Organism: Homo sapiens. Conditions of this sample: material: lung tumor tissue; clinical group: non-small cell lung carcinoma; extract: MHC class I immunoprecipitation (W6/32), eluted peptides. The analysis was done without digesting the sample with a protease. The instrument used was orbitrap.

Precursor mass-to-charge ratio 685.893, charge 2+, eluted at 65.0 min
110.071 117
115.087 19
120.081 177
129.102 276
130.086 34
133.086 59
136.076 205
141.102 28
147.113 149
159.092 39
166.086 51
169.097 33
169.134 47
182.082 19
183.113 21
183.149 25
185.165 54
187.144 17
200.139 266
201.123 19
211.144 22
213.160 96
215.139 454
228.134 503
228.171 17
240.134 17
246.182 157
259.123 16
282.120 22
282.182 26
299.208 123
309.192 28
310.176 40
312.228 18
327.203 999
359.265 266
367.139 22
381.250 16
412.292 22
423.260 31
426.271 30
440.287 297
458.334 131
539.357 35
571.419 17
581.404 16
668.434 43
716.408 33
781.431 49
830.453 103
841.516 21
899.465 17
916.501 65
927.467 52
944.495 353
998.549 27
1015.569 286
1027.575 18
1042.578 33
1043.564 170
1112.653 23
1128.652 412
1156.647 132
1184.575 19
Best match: YPRISVNNVLPV
Estimated confidence: 0.90
Elemental formula: C63H103N17O17; Theoretical neutral mass: 1369.7718 Da; Bond coverage: 5 of 11; Protein match: Cathepsin D (CTSD, P07339); Residues: 203-214; Precursor neutral mass: 1369.771 Da
Peaks accounted for: NVL internal 327.203, y2 215.139, a10 1128.652, b8 944.495, a9 1015.569, Imm-Y 136.076, b9 1043.564, b10 1156.647, b7 830.453, a8 916.501, b8-NH3 927.467, b6 716.408